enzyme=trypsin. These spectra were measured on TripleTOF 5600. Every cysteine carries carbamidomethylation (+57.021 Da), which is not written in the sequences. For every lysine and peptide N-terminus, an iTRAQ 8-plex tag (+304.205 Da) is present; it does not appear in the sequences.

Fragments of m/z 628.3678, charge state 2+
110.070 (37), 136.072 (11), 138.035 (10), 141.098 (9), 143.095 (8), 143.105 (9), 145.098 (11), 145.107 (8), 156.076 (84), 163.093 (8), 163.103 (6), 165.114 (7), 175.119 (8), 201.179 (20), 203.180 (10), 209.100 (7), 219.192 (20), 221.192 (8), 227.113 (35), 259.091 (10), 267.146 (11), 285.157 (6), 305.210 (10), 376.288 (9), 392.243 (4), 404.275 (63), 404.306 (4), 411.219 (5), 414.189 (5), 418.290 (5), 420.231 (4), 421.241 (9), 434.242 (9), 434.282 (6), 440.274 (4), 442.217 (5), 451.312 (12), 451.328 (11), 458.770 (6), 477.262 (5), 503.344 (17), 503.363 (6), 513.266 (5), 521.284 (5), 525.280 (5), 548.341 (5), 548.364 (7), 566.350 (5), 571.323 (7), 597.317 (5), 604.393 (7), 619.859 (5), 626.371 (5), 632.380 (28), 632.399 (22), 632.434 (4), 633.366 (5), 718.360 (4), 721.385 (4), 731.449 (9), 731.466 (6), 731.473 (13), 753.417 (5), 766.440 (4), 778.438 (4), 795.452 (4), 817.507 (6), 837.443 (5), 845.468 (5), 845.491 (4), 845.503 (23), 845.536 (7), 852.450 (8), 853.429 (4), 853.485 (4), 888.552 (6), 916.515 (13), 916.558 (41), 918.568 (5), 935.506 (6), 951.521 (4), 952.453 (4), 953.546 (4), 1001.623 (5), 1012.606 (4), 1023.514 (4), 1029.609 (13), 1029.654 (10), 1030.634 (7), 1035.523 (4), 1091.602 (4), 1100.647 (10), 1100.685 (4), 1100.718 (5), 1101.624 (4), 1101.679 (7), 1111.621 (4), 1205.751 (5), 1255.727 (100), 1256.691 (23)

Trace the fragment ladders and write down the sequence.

The uncharged mass of the precursor at m/z 628.3678 (2+) is 1254.721 Da.

y ions in order from the C-terminus, measured from water plus a proton (19.018):
y1 156.076: +137.058 = H
y2 227.113: +71.037 = A
y(n) 525.280: +298.167 = an unread stretch
y(n) 852.450: +327.170 = an unread stretch
Delta (MH+ - last y): 403.28 = V with the terminal +304.21

Reading from the N-terminal end, the b series starts at a proton (1.007):
b1 404.275: +403.268 = V with the terminal +304.21
b2 503.344: +99.069 = V
b3 632.399: +129.055 = E
b4 731.466: +99.067 = V
b5 845.503: +114.037 = N
b6 916.558: +71.055 = A
Spacing between the final b ion and MH+ minus water: 321.16 = an unread stretch

From b 916.558, y 227.113 and the neutral mass: 113.06 = L/I

Match: VVEVNALAH, calculated mass 1254.724 Da. These steps cannot tell L from I.

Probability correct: 99%
Peak assignments: y1 (156.076); y2 (227.113); y5 (525.280); y8 (852.450); b1 (404.275); b2 (503.344); b3 (632.399); b4 (731.466); b5 (845.503); b6 (916.558); b7 (1029.609); b8 (1100.647); b7-NH3 (1012.606); a1 (376.288); a3 (604.393); a5 (817.507); a7 (1001.623); precursor-NH3++ (619.859); precursor (1255.727); VNA internal (285.157); imm H (110.070); cleaved tag (305.210)